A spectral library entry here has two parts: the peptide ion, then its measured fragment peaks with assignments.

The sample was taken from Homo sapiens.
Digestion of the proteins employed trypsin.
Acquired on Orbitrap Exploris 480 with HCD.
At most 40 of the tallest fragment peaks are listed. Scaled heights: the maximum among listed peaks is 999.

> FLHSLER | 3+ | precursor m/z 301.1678
120.081 | 999 (imm(F)); 166.061 | 94; 173.129 | 28; 175.119 | 118 (y1); 197.050 | 46; 223.155 | 69 (int(LH-CO)); 234.123 | 58 (b4-H2O 2+); 251.150 | 182 (int(LH)); 255.055 | 33; 283.049 | 41;
285.009 | 109; 304.162 | 78 (y2); 312.167 | 163 (y5-H2O 2+); 321.172 | 373 (y5 2+); 377.713 | 79 (y6 2+); 417.246 | 70 (y3); 467.225 | 12 (int(HSLE)); 486.266 | 22 (y4-H2O); 504.277 | 388 (y4); 514.262 | 18;
604.284 | 12; 641.335 | 37 (y5)
Match confidence: almost certain

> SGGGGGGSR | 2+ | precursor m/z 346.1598
129.102 | 294; 130.086 | 211; 145.061 | 827 (b2); 147.113 | 268; 172.071 | 102 (int(GGG)); 175.119 | 175 (y1); 202.083 | 185 (b3); 217.111 | 181 (y5 2+); 221.103 | 208; 245.622 | 198 (y6 2+);
249.098 | 390; 267.109 | 146; 319.172 | 157 (y3); 337.160 | 117; 376.194 | 403 (y4); 396.167 | 192; 414.177 | 149; 425.223 | 97; 433.215 | 568 (y5); 490.237 | 600 (y6);
529.247 | 30 (y7-H2O); 530.231 | 64 (y7-NH3); 547.259 | 999 (y7); 562.278 | 23; 587.255 | 26 (y8-NH3); 604.280 | 531 (y8)
Match confidence: almost certain

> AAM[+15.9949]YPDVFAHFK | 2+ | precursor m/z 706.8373
120.081 | 316 (imm(F)); 129.102 | 97 (y1-H2O); 136.076 | 310 (imm(Y)); 139.063 | 92; 143.082 | 196 (b2); 152.057 | 97; 213.088 | 158 (int(PD)); 242.150 | 144; 283.112 | 326; 285.135 | 142 (int(HF));
290.117 | 607 (b3); 294.181 | 148 (y2); 356.172 | 109 (int(FAH)); 363.030 | 89; 431.240 | 400 (y3); 480.751 | 106 (y8 2+); 494.178 | 85; 502.276 | 232 (y4); 639.325 | 116; 649.346 | 173 (y5);
667.321 | 324 (int(PDVFAH)); 748.416 | 130 (y6); 814.390 | 89; 960.494 | 999 (y8); 1123.564 | 231 (y9); 1402.940 | 111
Match confidence: almost certain

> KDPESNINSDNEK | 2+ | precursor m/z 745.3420
129.102 | 999 (y1-H2O); 129.108 | 61; 130.086 | 77 (y1-NH3); 147.113 | 225 (y1); 185.092 | 56 (int(DP-CO)); 199.108 | 193; 209.092 | 119; 213.087 | 52 (int(DP)); 226.118 | 261 (b2-H2O); 227.103 | 292 (b2-NH3);
244.129 | 298 (b2); 276.155 | 53 (y2); 314.136 | 125 (int(PES)); 373.172 | 81 (y3-NH3); 390.200 | 112 (y3); 428.178 | 83 (int(PESN)); 470.227 | 57 (b4); 505.227 | 86 (y4); 513.271 | 77; 541.261 | 90 (int(PESNI));
592.258 | 213 (y5); 614.778 | 100 (y11-H2O 2+); 615.269 | 95 (y11-NH3 2+); 623.781 | 582 (y11 2+); 689.275 | 79 (y6-NH3); 706.301 | 448 (y6); 736.831 | 115 (precursor-NH3 2+); 819.386 | 172 (y7); 857.361 | 81; 933.426 | 218 (y8);
1020.459 | 559 (y9); 1100.472 | 130; 1149.504 | 183 (y10); 1170.304 | 75; 1228.549 | 86 (y11-H2O); 1229.530 | 149 (y11-NH3); 1246.556 | 848 (y11); 1343.569 | 83 (b12); 1344.569 | 84 (b12 13C); 1361.589 | 242 (y12)
Match confidence: almost certain